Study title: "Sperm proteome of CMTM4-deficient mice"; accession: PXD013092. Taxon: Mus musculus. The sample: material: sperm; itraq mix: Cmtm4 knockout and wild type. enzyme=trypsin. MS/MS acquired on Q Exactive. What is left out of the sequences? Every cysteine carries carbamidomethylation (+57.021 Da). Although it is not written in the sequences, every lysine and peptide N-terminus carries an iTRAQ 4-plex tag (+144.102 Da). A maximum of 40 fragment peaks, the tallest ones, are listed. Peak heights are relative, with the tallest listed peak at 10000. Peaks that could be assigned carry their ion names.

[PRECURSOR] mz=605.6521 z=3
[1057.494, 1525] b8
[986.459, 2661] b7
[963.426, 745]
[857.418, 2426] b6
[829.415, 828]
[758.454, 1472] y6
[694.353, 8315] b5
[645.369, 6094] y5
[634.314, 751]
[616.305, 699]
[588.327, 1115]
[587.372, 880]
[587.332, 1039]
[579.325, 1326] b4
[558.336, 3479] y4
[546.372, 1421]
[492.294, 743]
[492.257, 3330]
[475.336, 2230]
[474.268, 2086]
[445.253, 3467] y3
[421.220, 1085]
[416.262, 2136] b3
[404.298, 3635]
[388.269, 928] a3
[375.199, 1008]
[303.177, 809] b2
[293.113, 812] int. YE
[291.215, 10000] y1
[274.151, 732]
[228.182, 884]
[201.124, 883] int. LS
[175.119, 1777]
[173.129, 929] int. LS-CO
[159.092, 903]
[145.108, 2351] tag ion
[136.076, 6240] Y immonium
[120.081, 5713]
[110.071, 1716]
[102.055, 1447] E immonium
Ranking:
  GTIYDYEALSLN[Ammonia-loss]GK 0.70
Precursor neutral mass: 1813.934 Da